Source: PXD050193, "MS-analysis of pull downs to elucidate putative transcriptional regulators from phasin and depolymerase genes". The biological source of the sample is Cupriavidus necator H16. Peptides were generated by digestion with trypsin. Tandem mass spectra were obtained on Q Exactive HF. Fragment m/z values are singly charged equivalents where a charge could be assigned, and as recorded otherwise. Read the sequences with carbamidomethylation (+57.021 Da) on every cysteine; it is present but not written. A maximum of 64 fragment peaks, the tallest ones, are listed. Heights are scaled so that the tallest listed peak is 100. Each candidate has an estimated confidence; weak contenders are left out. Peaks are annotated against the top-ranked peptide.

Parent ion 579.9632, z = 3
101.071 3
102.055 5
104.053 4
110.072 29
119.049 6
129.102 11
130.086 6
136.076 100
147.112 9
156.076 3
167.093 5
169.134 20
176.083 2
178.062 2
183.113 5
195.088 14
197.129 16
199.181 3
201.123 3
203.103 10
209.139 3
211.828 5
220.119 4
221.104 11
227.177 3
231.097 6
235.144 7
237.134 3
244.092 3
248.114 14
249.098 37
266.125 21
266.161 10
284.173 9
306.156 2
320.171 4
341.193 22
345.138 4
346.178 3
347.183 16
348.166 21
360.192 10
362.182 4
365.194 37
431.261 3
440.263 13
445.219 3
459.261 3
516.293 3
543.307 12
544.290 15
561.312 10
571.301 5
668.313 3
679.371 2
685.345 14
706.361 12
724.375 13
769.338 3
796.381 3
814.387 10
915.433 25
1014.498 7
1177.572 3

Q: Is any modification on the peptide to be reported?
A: None to report.

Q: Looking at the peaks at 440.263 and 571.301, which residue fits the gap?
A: Difference 131.038, in line with methionine (M) (residue mass 131.040).

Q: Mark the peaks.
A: 147.112 -> y(1)+ +K, 284.173 -> y(2)+ +H, 341.193 -> y(3)+ +G, 440.263 -> y(4)+ +V, 571.301 -> y(5)+ +M, 685.345 -> y(6)+ +N, 814.387 -> y(7)+ +E, 915.433 -> y(8)+ +T, 1014.498 -> y(9)+ +V, 1177.572 -> y(10)+ +Y, 266.125 -> b(2)+ +QH, 365.194 -> b(3)+ +V, 561.312 -> b(5)+ +PV, 724.375 -> b(6)+ +Y, 796.381 -> b(14)++, 129.102 -> y(1)-H2O+, 130.086 -> y(1)-NH3+, 266.161 -> y(2)-H2O+, 668.313 -> y(6)-NH3+, 248.114 -> b(2)-H2O+, 249.098 -> b(2)-NH3+, 347.183 -> b(3)-H2O+, 348.166 -> b(3)-NH3+, 445.219 -> b(4)-NH3+, 543.307 -> b(5)-H2O+, 544.290 -> b(5)-NH3+, 706.361 -> b(6)-H2O+, 101.071 -> a(1)+, 167.093 -> internal GH-CO, 169.134 -> internal VP-CO, 183.113 -> internal VT-H2O, 195.088 -> internal GH, 197.129 -> internal VP, 201.123 -> internal VT, 203.103 -> internal TE-CO, 209.139 -> internal HV-CO, 231.097 -> internal TE, 237.134 -> internal HV, 244.092 -> internal EN, 345.138 -> internal TEN, 360.192 -> internal PVY, 459.261 -> internal VPVY, 102.055 -> Imm-E, 104.053 -> Imm-M, 110.072 -> Imm-H, 136.076 -> Imm-Y

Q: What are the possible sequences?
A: QHVPVYVTENMVGHK
Est. probability: 99%

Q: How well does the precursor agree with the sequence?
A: We calculate m/z 579.9629, so the error is +0.5 ppm.

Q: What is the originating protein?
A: Small ribosomal subunit protein uS19 (rpsS, Q0K623), residues 56 to 70.

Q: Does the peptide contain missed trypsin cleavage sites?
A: Count: 0.